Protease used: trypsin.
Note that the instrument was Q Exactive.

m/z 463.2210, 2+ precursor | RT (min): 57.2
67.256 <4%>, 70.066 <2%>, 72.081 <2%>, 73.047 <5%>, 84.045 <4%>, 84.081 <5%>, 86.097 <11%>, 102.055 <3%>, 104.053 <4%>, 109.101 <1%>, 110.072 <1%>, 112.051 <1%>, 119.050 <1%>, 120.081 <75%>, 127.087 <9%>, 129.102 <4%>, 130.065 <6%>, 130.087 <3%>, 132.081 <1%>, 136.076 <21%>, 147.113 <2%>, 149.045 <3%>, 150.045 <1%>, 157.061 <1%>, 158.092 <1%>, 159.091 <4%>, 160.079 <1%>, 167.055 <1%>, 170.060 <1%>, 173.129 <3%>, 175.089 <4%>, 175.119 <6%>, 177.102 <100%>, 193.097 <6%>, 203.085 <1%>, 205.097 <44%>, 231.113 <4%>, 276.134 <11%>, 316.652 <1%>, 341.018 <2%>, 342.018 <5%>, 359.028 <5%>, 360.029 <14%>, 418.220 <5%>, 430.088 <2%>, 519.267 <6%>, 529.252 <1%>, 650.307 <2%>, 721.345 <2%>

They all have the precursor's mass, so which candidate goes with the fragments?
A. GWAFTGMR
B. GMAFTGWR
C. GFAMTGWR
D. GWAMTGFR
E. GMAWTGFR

Select C (GFAMTGWR). The matched b and y ions number 1 for A, 3 for B, 7 for C, 1 for D and 1 for E.

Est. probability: 99%
Annotation:
  175.12 y1
  418.22 y3
  519.27 y4
  650.31 y5
  721.35 y6
  205.10 b2
  276.13 b3
  158.09 y1-NH3
  316.65 y5-H2O 2+
  177.10 a2
  175.09 internal AM-CO
  203.09 internal AM
  104.05 M immonium
  120.08 F immonium
  159.09 W immonium